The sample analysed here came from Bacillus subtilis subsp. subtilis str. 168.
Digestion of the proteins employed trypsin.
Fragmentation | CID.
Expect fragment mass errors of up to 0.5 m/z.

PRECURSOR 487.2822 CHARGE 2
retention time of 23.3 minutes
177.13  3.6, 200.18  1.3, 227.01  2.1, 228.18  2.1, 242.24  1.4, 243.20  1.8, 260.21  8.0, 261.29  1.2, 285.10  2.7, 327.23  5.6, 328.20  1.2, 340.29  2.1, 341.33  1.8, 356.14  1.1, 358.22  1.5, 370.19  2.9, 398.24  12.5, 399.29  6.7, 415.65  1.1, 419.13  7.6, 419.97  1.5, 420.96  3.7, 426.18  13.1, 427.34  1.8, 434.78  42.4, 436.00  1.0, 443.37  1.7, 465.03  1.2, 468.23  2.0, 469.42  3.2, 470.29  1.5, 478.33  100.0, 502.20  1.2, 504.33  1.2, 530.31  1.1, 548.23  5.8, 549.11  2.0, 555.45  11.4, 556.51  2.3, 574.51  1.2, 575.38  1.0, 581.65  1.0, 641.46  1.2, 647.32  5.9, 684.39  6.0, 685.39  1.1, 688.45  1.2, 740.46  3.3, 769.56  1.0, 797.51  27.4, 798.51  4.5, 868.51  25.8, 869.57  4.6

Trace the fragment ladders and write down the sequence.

The precursor, m/z 487.2822 with charge state 2+, has neutral mass 972.550 Da.

y ions in order from the C-terminus, measured from water plus a proton (19.018):
y2 177.13: +158.11 = maybe A + S, or G + T; order not shown
y4 419.13: +242.00 = maybe E + L/I, or K/Q + N; order not shown
y5 548.23: +129.10 = E
y6 647.32: +99.09 = V
The whole peptide (MH+) lies 326.24 above the last y ion, matching tentatively Y + Y

b ions, from the N-terminus, starting at a proton (1.007):
b2 228.18: +227.17 = maybe A + R, or K/Q + V, or L/I + N; order not shown
b3 327.23: +99.05 = V
b4 426.18: +98.95 = V
b5 555.45: +129.27 = E
b6 684.39: +128.94 = E
b7 797.51: +113.12 = L/I
b8 868.51: +71.00 = A
Going from the last b ion to the whole peptide (MH+ minus water): 87.04 = S

Result: [227.17 Da]VVEELAS, incomplete where a mass is shown. L stands for leucine or isoleucine, which have the same mass.

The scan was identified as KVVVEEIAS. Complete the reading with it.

227.17 = KV (calculated 227.163)
The whole peptide comes to 972.549 Da, against 972.550 measured.

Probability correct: 99%
Explained peaks: 177.13 y2, 419.13 y4, 548.23 y5, 647.32 y6, 228.18 b2, 327.23 b3, 426.18 b4, 555.45 b5, 684.39 b6, 797.51 b7, 868.51 b8, 434.78 b8^2, 398.24 a4, 478.33 precursor-18^2, 419.97 y4 isotope, 427.34 b4 isotope, 549.11 y5 isotope, 556.51 b5 isotope, 685.39 b6 isotope, 798.51 b7 isotope, 869.57 b8 isotope